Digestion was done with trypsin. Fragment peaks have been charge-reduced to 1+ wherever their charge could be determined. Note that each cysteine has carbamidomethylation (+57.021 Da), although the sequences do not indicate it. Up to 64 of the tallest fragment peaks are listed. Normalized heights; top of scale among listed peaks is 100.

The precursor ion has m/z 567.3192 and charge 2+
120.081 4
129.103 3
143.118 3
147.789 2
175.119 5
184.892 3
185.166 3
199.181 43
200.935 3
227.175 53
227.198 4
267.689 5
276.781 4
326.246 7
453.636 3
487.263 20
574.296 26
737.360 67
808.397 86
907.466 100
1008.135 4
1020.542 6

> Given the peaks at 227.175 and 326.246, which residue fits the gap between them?
With a residue mass of 99.068, valine (V) matches the gap of 99.071.

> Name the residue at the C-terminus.
R = arginine.

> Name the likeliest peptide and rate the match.
1. ILVAYSPTNR | very strong

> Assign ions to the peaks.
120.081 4 n/a
129.103 3 n/a
143.118 3 n/a
147.789 2 n/a
175.119 5 y1
184.892 3 n/a
185.166 3 n/a
199.181 43 a2
200.935 3 n/a
227.175 53 b2
227.198 4 n/a
267.689 5 n/a
276.781 4 n/a
326.246 7 b3
453.636 3 n/a
487.263 20 y4
574.296 26 y5
737.360 67 y6
808.397 86 y7
907.466 100 y8
1008.135 4 n/a
1020.542 6 y9

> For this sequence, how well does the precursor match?
The m/z should be 567.3193 in theory, so the error is -0.2 ppm.

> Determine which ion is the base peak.
The peak at m/z 907.466 is the ion y8, which here means the last 8 residues (VAYSPTNR), charge 1+.